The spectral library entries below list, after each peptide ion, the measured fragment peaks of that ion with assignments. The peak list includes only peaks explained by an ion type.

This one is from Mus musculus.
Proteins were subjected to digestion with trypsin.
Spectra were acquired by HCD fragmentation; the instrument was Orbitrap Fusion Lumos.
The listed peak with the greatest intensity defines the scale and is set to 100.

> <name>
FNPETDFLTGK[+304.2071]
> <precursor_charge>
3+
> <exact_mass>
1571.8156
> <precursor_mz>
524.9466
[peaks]
{120.081, 66} <immonium F>
{159.076, 6} <TG internal>
{199.108, 9} <PE-CO internal>
{227.103, 22} <PE internal>
{234.124, 5} <a2>
{245.092, 11} <b2-NH3>
{262.119, 17} <b2>
{305.198, 7} <y3^2>
{305.215, 7} <cleaved tag>
{310.139, 6} <PET-H2O internal>
{328.150, 10} <PET internal>
{352.735, 5} <y4-H2O^2>
{364.149, 6} <TDF internal>
{426.270, 5} <y5-H2O^2>
{443.177, 48} <PETD internal>
{451.320, 36} <y1>
{508.342, 100} <y2>
{572.236, 4} <b5-NH3>
{590.247, 14} <PETDF internal>
{591.378, 4} <y3-H2O>
{609.389, 71} <y3>
{704.288, 7} <b6>
{704.463, 13} <y4-H2O>
{722.475, 6} <y4>
{834.336, 8} <b7-NH3>
{851.357, 8} <b7>
{851.526, 4} <y5-H2O>
Probability correct: 0.99

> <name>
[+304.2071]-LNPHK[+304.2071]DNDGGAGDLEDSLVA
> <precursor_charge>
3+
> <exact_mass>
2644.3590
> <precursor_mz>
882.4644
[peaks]
{189.124, 36} <y2>
{418.298, 45} <b1>
{532.342, 100} <b2>
{599.882, 43} <b5^2>
{657.396, 34} <b6^2>
{766.454, 23} <b4>
{771.931, 75} <b8^2>
{828.954, 17} <b10^2>
{864.472, 20} <b11^2>
{950.496, 76} <b13^2>
{1129.069, 25} <b16^2>
{1163.589, 21} <b17-H2O^2>
{1172.591, 15} <b17^2>
Probability correct: 0.99